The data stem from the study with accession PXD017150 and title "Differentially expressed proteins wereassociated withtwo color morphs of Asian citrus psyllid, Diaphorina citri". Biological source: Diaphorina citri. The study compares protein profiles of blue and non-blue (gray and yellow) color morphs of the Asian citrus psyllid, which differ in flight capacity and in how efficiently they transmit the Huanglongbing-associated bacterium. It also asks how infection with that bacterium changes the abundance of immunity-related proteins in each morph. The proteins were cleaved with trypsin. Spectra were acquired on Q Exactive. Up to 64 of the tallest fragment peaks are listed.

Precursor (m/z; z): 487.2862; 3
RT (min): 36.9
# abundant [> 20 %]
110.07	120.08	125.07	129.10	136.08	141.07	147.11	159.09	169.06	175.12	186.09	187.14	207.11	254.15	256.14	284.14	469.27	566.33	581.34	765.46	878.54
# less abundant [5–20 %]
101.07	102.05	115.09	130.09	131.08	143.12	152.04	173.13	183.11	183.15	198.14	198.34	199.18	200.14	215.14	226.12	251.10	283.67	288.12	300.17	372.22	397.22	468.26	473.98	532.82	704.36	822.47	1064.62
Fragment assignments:
| m/z | ion |
|---|---|
| 147.11 | y1 |
| 372.22 | y3 |
| 469.27 | y4 |
| 566.33 | y5 |
| 283.67 | y5²⁺ |
| 765.46 | y7 |
| 878.54 | y8 |
| 1064.62 | y9 |
| 532.82 | y9²⁺ |
| 581.34 | y10²⁺ |
| 186.09 | b2 |
| 129.10 | y1-H2O |
| 130.09 | y1-NH3 |
| 169.06 | b2-NH3 |
| 200.14 | int AK |
| 226.12 | int PQ |
| 256.14 | int PW-CO |
| 284.14 | int PW |
| 300.17 | int WL |
| 397.22 | int LPW |
| 468.26 | int PWLA |
| 101.07 | imm Q |
| 159.09 | imm W |
Sequence: ANLPWLAKPPPQK (confidence 99%)
Elemental formula: C70H110N18O16 | Mass error: +1.4 ppm | Backbone bonds with an ion: 9 of 12 | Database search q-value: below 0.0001 | Protein match: Activating signal cointegrator 1 complex subunit 2 homolog (LOC103508170, A0A1S3CZB2) | Location: 41-53